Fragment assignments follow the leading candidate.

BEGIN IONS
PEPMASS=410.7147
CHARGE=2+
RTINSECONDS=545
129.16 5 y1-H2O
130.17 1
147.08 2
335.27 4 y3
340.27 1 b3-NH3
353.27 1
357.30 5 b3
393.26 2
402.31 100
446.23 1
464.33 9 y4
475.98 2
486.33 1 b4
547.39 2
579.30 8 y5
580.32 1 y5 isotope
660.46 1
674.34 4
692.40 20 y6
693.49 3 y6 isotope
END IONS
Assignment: KLDEGMK
Probability: 99%
Formula: C34H61N9O12S; Precursor error: -1.5 ppm; Share of listed intensity explained: 33%; Bonds covered: 4 of 6; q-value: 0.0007; Precursor neutral mass: 819.415 Da

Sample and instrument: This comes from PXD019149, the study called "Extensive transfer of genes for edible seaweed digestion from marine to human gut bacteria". Species: Bacteroides thetaiotaomicron. Conditions of this sample: strain: 3731. Digest: trypsin. How were the spectra acquired? On LTQ Orbitrap Classic, using CID. Fragment masses are of low resolution, good to about 0.5 m/z.